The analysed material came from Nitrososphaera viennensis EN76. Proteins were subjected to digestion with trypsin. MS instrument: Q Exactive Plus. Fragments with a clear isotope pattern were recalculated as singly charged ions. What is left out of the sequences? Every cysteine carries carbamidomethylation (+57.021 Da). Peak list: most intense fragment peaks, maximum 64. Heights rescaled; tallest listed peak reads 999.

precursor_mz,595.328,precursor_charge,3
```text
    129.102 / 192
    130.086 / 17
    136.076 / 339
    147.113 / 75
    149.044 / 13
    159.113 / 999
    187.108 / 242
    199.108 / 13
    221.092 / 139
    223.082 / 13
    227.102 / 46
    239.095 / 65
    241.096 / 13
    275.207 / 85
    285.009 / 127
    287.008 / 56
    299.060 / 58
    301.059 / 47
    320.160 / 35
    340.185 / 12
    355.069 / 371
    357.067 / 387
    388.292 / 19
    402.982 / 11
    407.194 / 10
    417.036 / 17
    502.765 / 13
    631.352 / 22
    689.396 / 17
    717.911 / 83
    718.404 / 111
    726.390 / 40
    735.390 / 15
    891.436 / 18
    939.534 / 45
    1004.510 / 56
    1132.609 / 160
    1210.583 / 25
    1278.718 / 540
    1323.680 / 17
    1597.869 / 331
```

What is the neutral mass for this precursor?
Neutral mass = 3 × (m/z − 1.00728) = 1782.962 Da.

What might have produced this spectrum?
SVYGVPELHREEIKK
Match confidence: confident, 99%
Not ruled out: nothing close

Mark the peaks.
mz,ion
129.102,y(1)-H2O+
130.086,y(1)-NH3+
136.076,immonium Y
147.113,y(1)+
159.113,a(2)+
187.108,b(2)+
199.108,PE-CO internal
221.092,YG internal
227.102,PE internal
275.207,y(2)+
320.160,VYG internal
340.185,PEL internal
388.292,y(3)+
407.194,b(4)+
631.352,y(10)-NH3++
689.396,y(11)++
717.911,y(12)++
939.534,y(7)+
1278.718,y(10)+
1597.869,y(13)+